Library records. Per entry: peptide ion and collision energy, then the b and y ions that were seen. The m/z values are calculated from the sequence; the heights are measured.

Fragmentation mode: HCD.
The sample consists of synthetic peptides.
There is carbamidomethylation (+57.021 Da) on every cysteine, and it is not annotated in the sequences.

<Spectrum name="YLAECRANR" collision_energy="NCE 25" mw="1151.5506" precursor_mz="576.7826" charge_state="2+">
<mz>175.119 277.155 338.669 360.199 438.709 495.251 876.410 978.446</mz>
<height>346 212 999 84 64 63 170 391</height>
<label>"y1" "b2" "y5^2+" "y3" "y7^2+" "y8^2+" "y7" "b8"</label>
</Spectrum>

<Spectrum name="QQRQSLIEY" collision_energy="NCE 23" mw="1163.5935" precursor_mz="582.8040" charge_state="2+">
<mz>182.081 257.124 311.124 314.662 371.204 413.226 424.208 427.746 492.267 537.292 541.284 628.316 741.400 854.484 908.484 983.527 1036.542</mz>
<height>245 25 326 23 223 23 106 226 764 10 28 50 419 999 49 228 9</height>
<label>"y1" "b2" "y2" "b5^2+" "b6^2+" "b3" "y3" "b7^2+" "b8^2+" "y4" "b4" "b5" "b6" "b7" "y7" "b8" "y8"</label>
</Spectrum>

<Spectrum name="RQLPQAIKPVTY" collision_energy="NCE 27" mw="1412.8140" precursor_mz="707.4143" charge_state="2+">
<mz>182.081 283.129 285.167 347.703 382.197 398.251 404.245 479.250 495.304 516.819 566.353 607.345 616.877 623.362 694.399 720.429 791.466 807.484 935.578 1016.578 1131.700</mz>
<height>20 177 22 41 8 117 8 399 9 134 187 127 96 70 131 11 12 490 999 25 36</height>
<label>"y1" "y2" "b2" "b6^2+" "y3" "b3" "b7^2+" "y4" "b4" "b9^2+" "b10^2+" "y5" "b11^2+" "b5" "b6" "y6" "y7" "b7" "b8" "y9" "b10"</label>
</Spectrum>

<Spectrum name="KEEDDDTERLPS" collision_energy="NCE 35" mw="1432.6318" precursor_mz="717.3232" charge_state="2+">
<mz>203.103 258.145 316.187 387.187 472.288 502.214 559.733 601.330 616.276 617.241 664.802 702.378 732.268 817.405 833.316 932.432 962.359 1047.459 1118.460 1176.501 1231.544 1305.544</mz>
<height>999 274 108 248 387 282 456 164 201 207 73 897 193 577 44 551 47 474 58 707 47 523</height>
<label>"y2" "b2" "y3" "b3" "y4" "b4" "b9^2+" "y5" "b10^2+" "b5" "b11^2+" "y6" "b6" "y7" "b7" "y8" "b8" "y9" "b9" "y10" "b10" "y11"</label>
</Spectrum>

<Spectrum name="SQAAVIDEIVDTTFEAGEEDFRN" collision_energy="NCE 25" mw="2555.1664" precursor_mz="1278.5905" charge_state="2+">
<mz>216.098 287.135 289.162 358.172 436.230 457.241 551.257 570.325 680.300 685.352 809.342 814.394 866.364 927.478 937.401 1026.547 1050.474 1066.444 1141.573 1213.512 1242.621 1314.560 1343.669 1415.607 1530.634 1629.703 1742.787 1871.829 1986.856</mz>
<height>286 478 131 959 385 999 217 436 255 213 126 553 684 496 664 240 36 451 109 460 113 392 34 383 774 592 173 78 162</height>
<label>"b2" "b3" "y2" "b4" "y3" "b5" "y4" "b6" "y5" "b7" "y6" "b8" "y7" "b9" "y8" "b10" "y18^2+" "y9" "b11" "y10" "b12" "y11" "b13" "y12" "y13" "y14" "y15" "y16" "y17"</label>
</Spectrum>

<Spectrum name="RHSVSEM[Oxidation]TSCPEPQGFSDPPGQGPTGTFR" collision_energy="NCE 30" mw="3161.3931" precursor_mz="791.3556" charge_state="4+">
<mz>175.119 294.167 322.187 339.682 348.675 368.193 381.199 422.193 432.222 472.716 480.257 480.268 509.259 516.232 557.786 581.304 596.248 645.277 678.357 696.342 709.295 735.378 821.851 843.378 850.362 863.437 873.416 920.458 923.896 944.425 986.463 1017.511 1024.925 1031.458 1073.452 1114.564 1191.488 1417.583</mz>
<height>71 45 28 113 22 52 34 62 28 50 142 142 171 16 999 79 90 22 236 73 223 419 63 52 134 73 61 171 50 47 25 274 179 70 38 260 140 189</height>
<label>"y1" "b2" "y2" "y6^2+" "b6^2+" "y7^2+" "b3" "b7^2+" "y8^2+" "b8^2+" "y4" "b4" "y10^2+" "b9^2+" "y11^2+" "y5" "b10^2+" "b17^3+" "y6" "b6" "b12^2+" "y7" "b14^2+" "b7" "b15^2+" "y8" "y17^2+" "y9" "b16^2+" "b8" "y19^2+" "y10" "b18^2+" "b9" "b19^2+" "y11" "b10" "b12"</label>
</Spectrum>

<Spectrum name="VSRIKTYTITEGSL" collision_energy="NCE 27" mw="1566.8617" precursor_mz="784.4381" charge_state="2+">
<mz>132.102 219.134 276.155 405.198 456.293 475.277 506.246 531.819 582.343 584.388 646.864 675.375 685.436 718.891 848.499 949.547 1062.631 1163.678 1292.721 1349.742</mz>
<height>130 256 171 225 137 130 610 220 317 354 711 679 289 646 326 367 999 435 223 190</height>
<label>"y1" "y2" "y3" "y4" "b4" "b8^2+" "y5" "b9^2+" "b10^2+" "b5" "b11^2+" "b12^2+" "b6" "b13^2+" "b7" "b8" "b9" "b10" "b11" "b12"</label>
</Spectrum>

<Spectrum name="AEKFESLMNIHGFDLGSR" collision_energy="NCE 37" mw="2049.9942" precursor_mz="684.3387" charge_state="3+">
<mz>175.119 201.087 262.151 319.172 329.182 432.257 444.720 476.250 501.262 547.283 558.283 623.803 680.346 692.325 694.352 723.862 751.373 788.383 805.409 810.380 861.917 888.432 925.965 936.450 1001.516 1115.559 1246.600 1359.684 1446.716</mz>
<height>157 95 43 70 49 712 340 154 33 127 39 74 38 27 155 73 999 52 34 24 52 828 15 25 153 219 155 23 32</height>
<label>"y1" "b2" "y2" "y3" "b3" "y4" "y8^2+" "b4" "y9^2+" "y5" "y10^2+" "y11^2+" "y12^2+" "b6" "y6" "y13^2+" "y7" "y14^2+" "b7" "b14^2+" "y15^2+" "y8" "y16^2+" "b8" "y9" "y10" "y11" "y12" "y13"</label>
</Spectrum>

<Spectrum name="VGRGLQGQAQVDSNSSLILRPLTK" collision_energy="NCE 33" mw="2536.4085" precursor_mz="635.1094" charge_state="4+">
<mz>147.113 157.097 248.160 306.185 313.198 334.696 370.220 398.725 420.787 434.243 458.297 477.329 483.304 498.273 520.845 547.807 564.361 605.320 611.362 614.398 621.382 664.898 668.384 705.858 722.412 723.406 727.482 742.413 749.374 771.946 796.442 835.975 840.567 867.480 871.494 953.651 995.538 1040.683 1127.715 1241.758 1296.666 1328.790 1443.817 1542.885</mz>
<height>196 35 258 145 85 217 71 423 31 424 515 46 331 227 55 32 162 18 874 508 154 530 535 18 999 383 771 25 46 843 710 207 670 492 294 340 275 368 276 82 19 85 130 45</height>
<label>"y1" "b2" "y2" "b6^2+" "b3" "b7^2+" "b4" "b8^2+" "y7^2+" "b9^2+" "y4" "y8^2+" "b5" "b10^2+" "y9^2+" "b11^2+" "y10^2+" "b12^2+" "b6" "y5" "y11^2+" "y12^2+" "b7" "b14^2+" "y13^2+" "y20^3+" "y6" "y21^3+" "b15^2+" "y14^2+" "b8" "y15^2+" "y7" "b9" "y16^2+" "y8" "b10" "y9" "y10" "y11" "b13" "y12" "y13" "y14"</label>
</Spectrum>

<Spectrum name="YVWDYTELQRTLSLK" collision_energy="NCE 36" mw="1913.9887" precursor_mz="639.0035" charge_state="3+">
<mz>147.113 260.197 263.139 347.229 423.264 460.313 479.806 544.327 561.361 594.851 676.383 717.462 733.896 826.936 845.520 876.470 958.604 1087.647 1188.695 1351.758 1466.785</mz>
<height>999 483 656 581 29 111 131 119 119 460 803 318 839 975 510 101 590 608 715 301 261</height>
<label>"y1" "y2" "b2" "y3" "y7^2+" "y4" "y8^2+" "y9^2+" "y5" "y10^2+" "y11^2+" "y6" "y12^2+" "y13^2+" "y7" "y14^2+" "y8" "y9" "y10" "y11" "y12"</label>
</Spectrum>

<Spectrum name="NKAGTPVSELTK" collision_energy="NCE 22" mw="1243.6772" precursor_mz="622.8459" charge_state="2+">
<mz>147.113 243.145 248.160 285.156 314.182 361.245 371.204 472.251 490.287 499.269 549.793 565.824 577.319 668.373 676.388 755.405 773.440 874.488 884.447 931.509 997.531 1002.547 1098.579</mz>
<height>72 999 103 9 581 70 100 343 17 17 47 240 56 28 6 16 467 81 40 534 52 989 51</height>
<label>"y1" "b2" "y2" "b6^2+" "b3" "y3" "b4" "b5" "y4" "b10^2+" "b11^2+" "y11^2+" "y5" "b7" "y6" "b8" "y7" "y8" "b9" "y9" "b10" "y10" "b11"</label>
</Spectrum>

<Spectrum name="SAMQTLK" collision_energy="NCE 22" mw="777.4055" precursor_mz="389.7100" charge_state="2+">
<mz>147.113 159.076 245.155 260.197 290.117 310.675 346.194 361.245 489.303 620.344 691.381</mz>
<height>176 367 7 30 14 123 55 71 175 999 155</height>
<label>"y1" "b2" "y4^2+" "y2" "b3" "y5^2+" "y6^2+" "y3" "y4" "y5" "y6"</label>
</Spectrum>